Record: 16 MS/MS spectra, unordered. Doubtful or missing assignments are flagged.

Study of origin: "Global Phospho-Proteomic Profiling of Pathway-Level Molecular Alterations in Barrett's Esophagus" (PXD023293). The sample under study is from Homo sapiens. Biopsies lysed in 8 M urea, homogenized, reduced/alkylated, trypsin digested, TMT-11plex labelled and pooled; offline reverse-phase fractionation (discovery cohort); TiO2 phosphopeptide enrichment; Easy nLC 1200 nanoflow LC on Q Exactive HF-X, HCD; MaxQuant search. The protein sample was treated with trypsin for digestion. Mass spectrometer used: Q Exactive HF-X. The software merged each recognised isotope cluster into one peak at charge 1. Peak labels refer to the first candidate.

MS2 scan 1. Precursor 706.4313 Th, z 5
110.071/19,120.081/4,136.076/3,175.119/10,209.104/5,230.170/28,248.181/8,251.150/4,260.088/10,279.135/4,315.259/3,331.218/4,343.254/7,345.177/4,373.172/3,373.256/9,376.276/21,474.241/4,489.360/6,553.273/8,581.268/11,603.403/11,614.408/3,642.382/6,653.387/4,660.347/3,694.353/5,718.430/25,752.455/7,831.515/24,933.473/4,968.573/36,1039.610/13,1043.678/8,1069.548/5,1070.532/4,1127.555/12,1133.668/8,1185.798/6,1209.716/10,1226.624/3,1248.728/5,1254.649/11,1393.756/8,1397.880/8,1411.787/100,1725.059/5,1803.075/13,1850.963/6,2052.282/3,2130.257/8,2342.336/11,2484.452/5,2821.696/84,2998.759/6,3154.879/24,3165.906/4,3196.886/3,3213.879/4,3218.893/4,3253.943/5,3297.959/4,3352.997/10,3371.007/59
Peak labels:
tag ion 230.170
b21+ 3154.879
y12+ 1803.075
y17+ 2342.336
b23+ 3352.997
y1+ 175.119
y3+ 373.256
b9+ 1397.880
y7+ 1043.678
y15+ 2130.257
b7+ 1185.798
b22+ 3253.943
b12+ 1725.059
b17+ 2484.452
b1+ 331.218
b4+ 614.408
Call: (+229.16)-TIGILTK(+229.16)PDLVDK(+229.16)GTEDK(+229.16)VVDVVR isolated at M+1 (prob. 90%)

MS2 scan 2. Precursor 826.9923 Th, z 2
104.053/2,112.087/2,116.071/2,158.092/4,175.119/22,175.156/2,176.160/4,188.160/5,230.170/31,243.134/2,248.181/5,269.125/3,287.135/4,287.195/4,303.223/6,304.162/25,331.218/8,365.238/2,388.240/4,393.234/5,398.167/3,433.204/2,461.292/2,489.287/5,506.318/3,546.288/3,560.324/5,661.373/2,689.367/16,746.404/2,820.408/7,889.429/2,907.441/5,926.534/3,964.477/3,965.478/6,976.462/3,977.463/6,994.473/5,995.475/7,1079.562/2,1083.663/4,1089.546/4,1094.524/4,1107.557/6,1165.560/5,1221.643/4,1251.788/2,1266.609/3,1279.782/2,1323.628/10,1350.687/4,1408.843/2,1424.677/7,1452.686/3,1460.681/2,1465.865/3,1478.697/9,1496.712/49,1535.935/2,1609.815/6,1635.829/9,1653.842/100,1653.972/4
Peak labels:
tag ion 230.170
b1+ 393.234
b5+ 1083.663
b2+ 506.318
a7+ 1251.788
a1+ 365.238
b7+ 1279.782
Call: (+229.16)-YIYGK(+229.16)PVQGVA (prob. 40%)

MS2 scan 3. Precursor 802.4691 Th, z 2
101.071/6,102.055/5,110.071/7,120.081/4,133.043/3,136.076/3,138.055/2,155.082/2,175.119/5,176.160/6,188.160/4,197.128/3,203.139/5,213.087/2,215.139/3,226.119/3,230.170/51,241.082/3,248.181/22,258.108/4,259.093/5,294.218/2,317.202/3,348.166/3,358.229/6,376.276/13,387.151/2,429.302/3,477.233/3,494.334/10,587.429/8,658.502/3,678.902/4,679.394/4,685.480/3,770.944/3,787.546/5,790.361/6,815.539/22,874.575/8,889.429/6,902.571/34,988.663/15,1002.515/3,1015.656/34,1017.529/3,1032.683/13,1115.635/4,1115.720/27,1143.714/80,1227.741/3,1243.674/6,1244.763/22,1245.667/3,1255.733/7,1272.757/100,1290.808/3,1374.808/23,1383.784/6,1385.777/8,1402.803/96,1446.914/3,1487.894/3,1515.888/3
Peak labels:
b7+ 1272.757
b6+ 1143.714
tag ion 230.170
b5+ 1015.656
b4+ 902.571
a6+ 1115.720
b3+ 815.539
a7+ 1244.763
b1+ 587.429
a4+ 874.575
b7-NH3+ 1255.733
b8-H2O+ 1383.784
immonium Q 101.071
int(EE) 259.093
y2+ 203.139
a3+ 787.546
immonium E 102.055
int(QE) 258.108
int(EE-H2O) 241.082
a2+ 658.502
int(QEE) 387.151
Call: (+229.16)-K(+229.16)VESLQEEIA (prob. 99%)

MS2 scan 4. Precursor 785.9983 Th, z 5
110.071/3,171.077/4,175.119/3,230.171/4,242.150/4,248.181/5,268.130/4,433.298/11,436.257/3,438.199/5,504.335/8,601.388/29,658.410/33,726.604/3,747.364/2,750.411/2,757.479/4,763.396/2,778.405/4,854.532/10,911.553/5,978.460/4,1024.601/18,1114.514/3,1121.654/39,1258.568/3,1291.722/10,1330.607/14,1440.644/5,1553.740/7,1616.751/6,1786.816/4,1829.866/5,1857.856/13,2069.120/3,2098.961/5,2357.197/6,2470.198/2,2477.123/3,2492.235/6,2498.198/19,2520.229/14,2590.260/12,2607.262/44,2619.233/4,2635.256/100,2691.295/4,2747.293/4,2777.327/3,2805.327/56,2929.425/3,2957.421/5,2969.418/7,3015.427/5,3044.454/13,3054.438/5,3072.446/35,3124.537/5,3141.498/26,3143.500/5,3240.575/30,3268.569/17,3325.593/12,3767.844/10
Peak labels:
b24+ 2635.256
b26+ 2805.327
a24+ 2607.262
y10+ 1121.654
b29+ 3072.446
y5+ 658.410
a31+ 3240.575
y4+ 601.388
b23+ 2498.198
y9+ 1024.601
b31+ 3268.569
a29+ 3044.454
b32+ 3325.593
y2+ 433.298
y12+ 1291.722
y7+ 854.532
y3+ 504.335
b29-H2O+ 3054.438
y8+ 911.553
int(P(+15.99)GPP(+15.99)G) 438.199
b28+ 3015.427
int(P(+15.99)G) 171.077
int(P(+15.99)GP) 268.130
tag ion 230.171
y6+ 757.479
immonium H 110.071
a26+ 2777.327
a23+ 2470.198
Call: (+229.16)-DGSP(+15.99)GGK(+229.16)GDRGENGSP(+15.99)GAP(+15.99)GAP(+15.99)GHP(+15.99)GPP(+15.99)GPVGPAGK(+229.16) (prob. 30%)

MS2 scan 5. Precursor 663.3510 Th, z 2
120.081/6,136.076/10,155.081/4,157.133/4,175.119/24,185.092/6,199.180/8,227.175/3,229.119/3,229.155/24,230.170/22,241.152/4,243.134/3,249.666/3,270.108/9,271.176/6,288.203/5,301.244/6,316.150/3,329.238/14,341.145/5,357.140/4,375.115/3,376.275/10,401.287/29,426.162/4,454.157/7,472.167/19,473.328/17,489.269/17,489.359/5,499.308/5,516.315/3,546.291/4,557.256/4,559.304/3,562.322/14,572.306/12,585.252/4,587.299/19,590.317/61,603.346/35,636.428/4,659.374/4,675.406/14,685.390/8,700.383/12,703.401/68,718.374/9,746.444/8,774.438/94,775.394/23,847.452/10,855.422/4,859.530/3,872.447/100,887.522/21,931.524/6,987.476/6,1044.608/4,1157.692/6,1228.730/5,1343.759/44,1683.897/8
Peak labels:
y2+ 229.155
tag ion 230.170
b3+ 587.299
b4+ 700.383
immonium Y 136.076
b5+ 847.452
immonium F 120.081
a3+ 559.304
Call: (+229.16)-ENNIFYSPI (prob. 30%)

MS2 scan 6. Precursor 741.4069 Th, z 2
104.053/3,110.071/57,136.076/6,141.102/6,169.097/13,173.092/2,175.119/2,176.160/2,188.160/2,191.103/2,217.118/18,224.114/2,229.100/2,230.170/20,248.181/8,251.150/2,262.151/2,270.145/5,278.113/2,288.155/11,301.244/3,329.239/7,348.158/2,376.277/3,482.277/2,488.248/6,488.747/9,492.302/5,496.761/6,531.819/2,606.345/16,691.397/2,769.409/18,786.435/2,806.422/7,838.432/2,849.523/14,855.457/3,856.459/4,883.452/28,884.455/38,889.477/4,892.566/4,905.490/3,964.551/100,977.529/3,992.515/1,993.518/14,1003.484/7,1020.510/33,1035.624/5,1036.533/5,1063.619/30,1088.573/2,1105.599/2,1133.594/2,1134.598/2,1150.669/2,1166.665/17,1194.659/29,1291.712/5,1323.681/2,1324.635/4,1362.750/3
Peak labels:
b4+ 964.551
b5+ 1063.619
b6+ 1194.659
tag ion 230.170
a6+ 1166.665
b3+ 849.523
y3+ 288.155
y3-H2O+ 270.145
b7+ 1291.712
a5+ 1035.624
b8+ 1362.750
immonium M 104.053
y2+ 191.103
y2-H2O+ 173.092
Call: (+229.16)-FK(+229.16)DDVMPAT (prob. 99%)

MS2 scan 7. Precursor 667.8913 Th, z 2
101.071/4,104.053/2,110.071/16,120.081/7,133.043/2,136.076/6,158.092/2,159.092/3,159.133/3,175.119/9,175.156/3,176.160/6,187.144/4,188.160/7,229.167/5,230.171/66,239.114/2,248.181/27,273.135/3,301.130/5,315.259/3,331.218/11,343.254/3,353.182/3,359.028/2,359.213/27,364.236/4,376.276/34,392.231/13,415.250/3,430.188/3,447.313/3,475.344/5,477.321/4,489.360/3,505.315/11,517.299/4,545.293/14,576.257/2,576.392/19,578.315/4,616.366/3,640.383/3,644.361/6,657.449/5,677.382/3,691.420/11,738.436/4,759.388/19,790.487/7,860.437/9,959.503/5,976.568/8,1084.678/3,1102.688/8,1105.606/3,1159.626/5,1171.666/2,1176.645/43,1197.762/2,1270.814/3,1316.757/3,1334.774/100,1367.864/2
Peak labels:
precursor+ 1334.774
tag ion 230.171
y1+ 376.276
b1+ 359.213
b4+ 759.388
y3+ 576.392
b2+ 545.293
a1+ 331.218
y4+ 691.420
b5+ 860.437
y6+ 976.568
y5+ 790.487
b3+ 644.361
y2+ 475.344
b6+ 959.503
a2+ 517.299
immonium W 159.092
a3+ 616.366
Call: (+229.16)-EWVDTVK(+229.16) (prob. 99%)

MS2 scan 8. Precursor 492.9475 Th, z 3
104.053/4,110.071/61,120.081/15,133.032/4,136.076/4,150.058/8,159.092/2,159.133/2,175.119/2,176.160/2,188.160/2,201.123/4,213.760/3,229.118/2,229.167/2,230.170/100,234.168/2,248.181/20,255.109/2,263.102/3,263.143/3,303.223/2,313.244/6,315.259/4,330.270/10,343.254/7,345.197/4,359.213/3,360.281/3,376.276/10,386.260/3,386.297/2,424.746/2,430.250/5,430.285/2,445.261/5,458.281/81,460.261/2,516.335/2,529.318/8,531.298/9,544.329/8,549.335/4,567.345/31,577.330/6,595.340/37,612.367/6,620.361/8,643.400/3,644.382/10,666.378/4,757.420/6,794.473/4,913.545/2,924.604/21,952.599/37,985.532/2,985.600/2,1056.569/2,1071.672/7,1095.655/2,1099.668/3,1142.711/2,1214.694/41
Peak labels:
tag ion 230.170
b2+ 458.281
immonium H 110.071
b6+ 1214.694
b3+ 595.340
b4+ 952.599
a3+ 567.345
a4+ 924.604
immonium F 120.081
int(K(+229.16)FD) 620.361
y1+ 150.058
b1+ 343.254
a5+ 1071.672
b3-H2O+ 577.330
int(DHK(+229.16)F) 757.420
immonium M 104.053
int(DL-CO) 201.123
a1+ 315.259
b5+ 1099.668
int(FD) 263.102
y2+ 263.143
a2+ 430.285
int(DL) 229.118
Call: (+229.16)-LDHK(+229.16)FDLM (prob. 99%)

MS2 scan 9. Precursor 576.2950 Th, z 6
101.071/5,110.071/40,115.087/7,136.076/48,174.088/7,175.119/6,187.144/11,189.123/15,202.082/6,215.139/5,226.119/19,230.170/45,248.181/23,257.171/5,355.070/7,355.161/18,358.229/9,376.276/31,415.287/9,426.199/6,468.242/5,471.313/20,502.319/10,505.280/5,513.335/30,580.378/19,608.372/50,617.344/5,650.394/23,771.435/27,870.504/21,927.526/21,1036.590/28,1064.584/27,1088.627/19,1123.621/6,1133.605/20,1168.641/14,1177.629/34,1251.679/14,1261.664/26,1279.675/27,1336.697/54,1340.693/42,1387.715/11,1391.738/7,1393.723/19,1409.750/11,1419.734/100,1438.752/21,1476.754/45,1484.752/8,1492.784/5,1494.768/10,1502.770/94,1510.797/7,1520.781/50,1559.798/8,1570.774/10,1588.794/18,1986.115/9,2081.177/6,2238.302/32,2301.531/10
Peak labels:
immonium Y 136.076
tag ion 230.170
y9+ 1340.693
immonium H 110.071
y8+ 1177.629
y1+ 376.276
y2+ 513.335
y3+ 650.394
b14+ 1588.794
int(PQE) 355.161
int(SGK(+229.16)) 502.319
b14-H2O+ 1570.774
y11+ 1510.797
a2+ 174.088
int(PQEA) 426.199
b2+ 202.082
y2++ 257.171
immonium Q 101.071
y11-H2O+ 1492.784
Call: NSSYVHGGVDASGK(+229.16)PQEAVYGQNDIHHK(+229.16) (prob. 90%)

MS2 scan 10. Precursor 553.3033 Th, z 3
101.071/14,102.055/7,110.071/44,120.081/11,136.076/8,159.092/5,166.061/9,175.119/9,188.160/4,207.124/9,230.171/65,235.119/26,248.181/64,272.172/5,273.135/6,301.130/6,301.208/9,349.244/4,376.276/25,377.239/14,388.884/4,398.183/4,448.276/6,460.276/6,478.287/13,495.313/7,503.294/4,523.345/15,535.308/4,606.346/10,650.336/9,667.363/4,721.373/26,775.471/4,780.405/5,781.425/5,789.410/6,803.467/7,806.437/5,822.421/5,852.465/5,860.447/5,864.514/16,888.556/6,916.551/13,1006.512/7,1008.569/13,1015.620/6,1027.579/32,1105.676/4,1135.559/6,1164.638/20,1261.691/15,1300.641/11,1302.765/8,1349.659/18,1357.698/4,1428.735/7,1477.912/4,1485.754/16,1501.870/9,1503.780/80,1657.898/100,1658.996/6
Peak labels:
precursor+ 1657.898
tag ion 230.171
y1+ 376.276
y2+ 523.345
y6+ 1008.569
immonium F 120.081
b4+ 650.336
b1+ 301.208
immonium E 102.055
b7+ 1006.512
b5-NH3+ 789.410
b2+ 448.276
b8+ 1135.559
b5+ 806.437
y5+ 852.465
y4+ 781.425
b6-NH3+ 860.447
b3+ 535.308
y9+ 1357.698
Call: (+229.16)-AFSDRAEEFK(+229.16) (prob. 90%)

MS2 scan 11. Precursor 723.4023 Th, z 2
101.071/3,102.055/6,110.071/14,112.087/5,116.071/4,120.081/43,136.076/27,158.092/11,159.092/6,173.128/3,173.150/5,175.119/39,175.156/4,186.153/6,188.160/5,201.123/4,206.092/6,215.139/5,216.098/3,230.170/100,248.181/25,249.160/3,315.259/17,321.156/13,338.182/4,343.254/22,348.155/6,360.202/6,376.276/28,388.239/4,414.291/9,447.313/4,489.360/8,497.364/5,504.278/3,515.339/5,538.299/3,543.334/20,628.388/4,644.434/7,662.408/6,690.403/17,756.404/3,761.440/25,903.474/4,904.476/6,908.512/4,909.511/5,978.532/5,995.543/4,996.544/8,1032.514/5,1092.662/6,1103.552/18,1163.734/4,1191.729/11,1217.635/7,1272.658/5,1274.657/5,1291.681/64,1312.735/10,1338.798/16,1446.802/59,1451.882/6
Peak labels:
tag ion 230.170
immonium F 120.081
y1+ 175.119
immonium Y 136.076
b5+ 761.440
b1+ 343.254
b3+ 543.334
y9+ 1103.552
b4+ 690.403
a1+ 315.259
y2-NH3+ 321.156
y1-NH3+ 158.092
b2+ 414.291
int(AEF) 348.155
immonium E 102.055
a4+ 662.408
a3+ 515.339
y8+ 1032.514
immonium R-NH3 112.087
b7+ 995.543
y7+ 903.474
y2+ 338.182
b6+ 908.512
y6+ 756.404
y4+ 538.299
Call: (+229.16)-LAEFAFSLYR (prob. 99%)

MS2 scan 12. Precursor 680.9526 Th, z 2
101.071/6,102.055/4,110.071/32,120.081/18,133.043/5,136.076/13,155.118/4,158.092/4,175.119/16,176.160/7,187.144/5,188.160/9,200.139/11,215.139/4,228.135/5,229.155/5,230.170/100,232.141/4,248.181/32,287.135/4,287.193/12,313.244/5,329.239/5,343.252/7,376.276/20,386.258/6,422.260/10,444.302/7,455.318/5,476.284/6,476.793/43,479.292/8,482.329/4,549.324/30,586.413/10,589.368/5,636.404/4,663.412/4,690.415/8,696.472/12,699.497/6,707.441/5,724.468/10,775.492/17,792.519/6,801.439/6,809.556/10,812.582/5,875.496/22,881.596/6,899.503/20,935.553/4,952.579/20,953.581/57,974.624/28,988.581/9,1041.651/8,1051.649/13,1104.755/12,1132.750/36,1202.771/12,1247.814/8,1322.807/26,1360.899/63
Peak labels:
tag ion 230.170
precursor+ 1360.899
b6+ 1132.750
b3+ 549.324
b5+ 775.492
immonium Y 136.076
b1+ 287.193
a6+ 1104.755
a2+ 422.260
y3+ 586.413
y4+ 699.497
y5+ 812.582
y2+ 229.155
Call: (+229.16)-GYVIIK(+229.16)PL (prob. 98%)

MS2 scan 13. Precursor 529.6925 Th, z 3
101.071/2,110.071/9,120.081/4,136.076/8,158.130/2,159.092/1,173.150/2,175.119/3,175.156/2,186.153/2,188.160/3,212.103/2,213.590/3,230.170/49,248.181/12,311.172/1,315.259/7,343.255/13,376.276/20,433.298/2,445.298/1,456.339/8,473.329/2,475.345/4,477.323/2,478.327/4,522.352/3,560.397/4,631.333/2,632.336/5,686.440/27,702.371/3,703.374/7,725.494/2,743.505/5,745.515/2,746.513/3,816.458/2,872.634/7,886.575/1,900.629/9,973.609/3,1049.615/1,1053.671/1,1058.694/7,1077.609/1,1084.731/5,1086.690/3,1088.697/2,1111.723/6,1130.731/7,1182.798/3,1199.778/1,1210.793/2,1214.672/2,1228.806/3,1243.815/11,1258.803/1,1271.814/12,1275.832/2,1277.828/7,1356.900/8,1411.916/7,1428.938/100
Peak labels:
tag ion 230.170
y4+ 686.440
y1+ 376.276
b1+ 343.255
y7+ 1243.815
b4+ 900.629
b2+ 456.339
y6+ 1130.731
a1+ 315.259
a4+ 872.634
b6+ 1111.723
y2+ 475.345
y5++ 522.352
a7+ 1182.798
b7+ 1210.793
int(PNV) 311.172
Call: (+229.16)-LLSK(+229.16)PNVK(+229.16) isolated at M+1 (prob. 99%)

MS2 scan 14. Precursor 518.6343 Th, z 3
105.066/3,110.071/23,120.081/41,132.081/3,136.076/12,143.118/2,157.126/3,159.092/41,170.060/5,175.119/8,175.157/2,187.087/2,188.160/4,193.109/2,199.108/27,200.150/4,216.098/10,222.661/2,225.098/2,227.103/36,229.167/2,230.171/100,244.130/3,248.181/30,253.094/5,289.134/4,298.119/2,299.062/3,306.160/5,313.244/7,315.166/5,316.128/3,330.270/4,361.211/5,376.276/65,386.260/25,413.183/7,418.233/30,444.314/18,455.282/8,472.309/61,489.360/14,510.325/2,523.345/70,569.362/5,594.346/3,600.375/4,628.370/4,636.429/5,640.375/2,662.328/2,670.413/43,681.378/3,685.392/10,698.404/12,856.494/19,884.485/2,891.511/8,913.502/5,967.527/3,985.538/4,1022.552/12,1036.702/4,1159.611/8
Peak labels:
tag ion 230.171
y2+ 523.345
y1+ 376.276
b2+ 472.309
y3+ 670.413
immonium F 120.081
immonium W 159.092
int(PE) 227.103
int(PE-CO) 199.108
y4+ 856.494
a2+ 444.314
b4+ 698.404
b2-NH3+ 455.282
int(PEW) 413.183
b3+ 569.362
y5+ 985.538
y5-H2O+ 967.527
int(EW) 316.128
b4-NH3+ 681.378
b5+ 884.485
int(EW-H2O) 298.119
Call: NK(+229.16)PEWFFK(+229.16) (prob. 99%)

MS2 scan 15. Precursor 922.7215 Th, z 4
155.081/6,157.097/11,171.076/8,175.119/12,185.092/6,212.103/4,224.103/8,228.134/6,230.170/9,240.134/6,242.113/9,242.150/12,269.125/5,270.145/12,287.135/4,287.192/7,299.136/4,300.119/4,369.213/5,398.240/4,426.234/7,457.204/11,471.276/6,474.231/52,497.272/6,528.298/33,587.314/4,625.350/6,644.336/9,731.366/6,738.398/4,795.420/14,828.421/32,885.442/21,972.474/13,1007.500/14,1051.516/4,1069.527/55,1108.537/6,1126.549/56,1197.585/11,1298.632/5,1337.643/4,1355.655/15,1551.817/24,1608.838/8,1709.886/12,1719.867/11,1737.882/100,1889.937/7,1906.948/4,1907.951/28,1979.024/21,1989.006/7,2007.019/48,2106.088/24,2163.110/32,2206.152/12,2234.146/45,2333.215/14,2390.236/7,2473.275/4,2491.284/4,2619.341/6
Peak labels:
b14+ 1737.882
y12+ 1126.549
y11+ 1069.527
y4+ 474.231
b17+ 2007.019
b20+ 2234.146
b4+ 528.298
y8+ 828.421
b19+ 2163.110
b16+ 1907.951
b12+ 1551.817
b18+ 2106.088
y9+ 885.442
a17+ 1979.024
y15+ 1355.655
b7+ 795.420
b21+ 2333.215
y10+ 972.474
y1+ 175.119
a14+ 1709.886
a20+ 2206.152
int(P(+15.99)GV) 270.145
y4-NH3+ 457.204
y13+ 1197.585
b14-H2O+ 1719.867
int(GV) 157.097
tag ion 230.170
int(PSG) 242.113
y6+ 644.336
b13+ 1608.838
int(P(+15.99)G) 171.076
int(PSG-H2O) 224.103
b17-H2O+ 1989.006
b1+ 287.192
b22+ 2390.236
b16-H2O+ 1889.937
int(P(+15.99)GVVG) 426.234
int(GP) 155.081
int(VGA) 228.134
b3+ 471.276
y12-H2O+ 1108.537
y7+ 731.366
int(PS) 185.092
b25+ 2619.341
b5+ 625.350
int(P(+15.99)GVVGA) 497.272
int(P(+15.99)GVV) 369.213
y14+ 1298.632
b23+ 2491.284
b23-H2O+ 2473.275
y15-H2O+ 1337.643
y5+ 587.314
y11-H2O+ 1051.516
int(GPSG) 299.136
y2-NH3+ 287.135
b6+ 738.398
int(GEP(+15.99)) 300.119
Call: (+229.16)-GPSGPP(+15.99)GP(+15.99)DGNK(+229.16)GEP(+15.99)GVVGAVGTAGPSGPSGLP(+15.99)GER (prob. 75%)

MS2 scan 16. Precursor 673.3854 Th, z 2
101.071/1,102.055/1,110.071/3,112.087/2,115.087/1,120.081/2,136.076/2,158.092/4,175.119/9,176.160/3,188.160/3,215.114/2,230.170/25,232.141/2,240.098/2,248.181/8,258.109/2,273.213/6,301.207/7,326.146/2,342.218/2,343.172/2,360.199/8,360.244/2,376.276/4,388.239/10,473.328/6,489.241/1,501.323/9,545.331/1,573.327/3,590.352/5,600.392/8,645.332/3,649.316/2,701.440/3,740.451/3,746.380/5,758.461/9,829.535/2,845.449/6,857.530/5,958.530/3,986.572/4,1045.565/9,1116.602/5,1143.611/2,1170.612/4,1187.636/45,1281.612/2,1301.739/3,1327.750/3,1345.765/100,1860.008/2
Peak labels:
precursor+ 1345.765
tag ion 230.170
b2+ 388.239
b6+ 758.461
y10+ 1045.565
b3+ 501.323
y1+ 175.119
y3+ 360.199
b4+ 600.392
b1+ 301.207
y8+ 845.449
a3+ 473.328
a1+ 273.213
b7+ 857.530
y7+ 746.380
b8+ 986.572
y1-NH3+ 158.092
b5+ 701.440
b6-H2O+ 740.451
y6+ 645.332
y9+ 958.530
y3-NH3+ 343.172
a2+ 360.244
y2-NH3+ 215.114
immonium R-NH3 112.087
y2+ 232.141
a7+ 829.535
immonium Q 101.071
immonium E 102.055
y4+ 489.241
Call: (+229.16)-ASIVTGVEQGR (prob. 99%)